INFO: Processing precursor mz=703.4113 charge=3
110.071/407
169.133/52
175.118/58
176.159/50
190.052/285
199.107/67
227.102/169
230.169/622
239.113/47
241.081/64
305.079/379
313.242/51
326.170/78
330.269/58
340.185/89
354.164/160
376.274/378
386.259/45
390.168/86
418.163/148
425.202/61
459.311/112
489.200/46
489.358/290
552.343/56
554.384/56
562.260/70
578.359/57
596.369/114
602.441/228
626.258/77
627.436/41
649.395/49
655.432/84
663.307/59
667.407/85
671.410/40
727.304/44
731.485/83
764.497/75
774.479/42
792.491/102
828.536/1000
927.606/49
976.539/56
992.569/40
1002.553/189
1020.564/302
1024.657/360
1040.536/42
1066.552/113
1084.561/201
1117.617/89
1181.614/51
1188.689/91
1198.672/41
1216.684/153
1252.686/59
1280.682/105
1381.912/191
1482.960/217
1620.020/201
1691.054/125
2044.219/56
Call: (+42.01)-M(+15.99)DLAHTK(+229.16)PVPEILK(+229.16)
Reliability: 99%
Molecular formula: C90[13C]8H164N20[15N]2O26S
Monoisotopic mass: 2107.2117 Da
Bonds covered: 13 of 13
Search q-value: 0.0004
Protein match: Calcium-transporting ATPase (NEMVEDRAFT_v1g160437, A7RM93)
Organism: Nematostella vectensis
Fragment ions:
m/z 110.071: imm. H
m/z 190.052: b1
m/z 199.107: PE-CO internal
m/z 227.102: PE internal
m/z 230.169: intact tag
m/z 239.113: HT internal
m/z 241.081: b2-CH4SO
m/z 305.079: b2
m/z 326.170: VPE internal
m/z 340.185: PEI internal
m/z 354.164: b3-CH4SO
m/z 376.274: y1
m/z 390.168: a3
m/z 418.163: b3
m/z 425.202: b4-CH4SO
m/z 459.311: TK(+229.16) internal
m/z 489.200: b4
m/z 489.358: y2
m/z 554.384: K(+229.16)PV internal
m/z 562.260: b5-CH4SO
m/z 578.359: HTK(+229.16)-H2O internal
m/z 596.369: HTK(+229.16) internal
m/z 602.441: y3
m/z 626.258: b5
m/z 655.432: TK(+229.16)PV internal
m/z 663.307: b6-CH4SO
m/z 667.407: AHTK(+229.16) internal
m/z 727.304: b6
m/z 731.485: y4
m/z 828.536: y5
m/z 927.606: y6
m/z 1020.564: b7-CH4SO
m/z 1024.657: y7
m/z 1066.552: b7-H2O
m/z 1084.561: b7
m/z 1117.617: b8-CH4SO
m/z 1181.614: b8
m/z 1216.684: b9-CH4SO
m/z 1252.686: a9
m/z 1280.682: b9
m/z 1381.912: y8
m/z 1482.960: y9
m/z 1620.020: y10
m/z 1691.054: y11

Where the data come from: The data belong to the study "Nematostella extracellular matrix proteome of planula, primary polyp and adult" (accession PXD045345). The sample was taken from Nematostella vectensis. The sample: material: decellularized mesoglea (extracellular matrix). Digestion: trypsin. Acquisition was done on Q Exactive.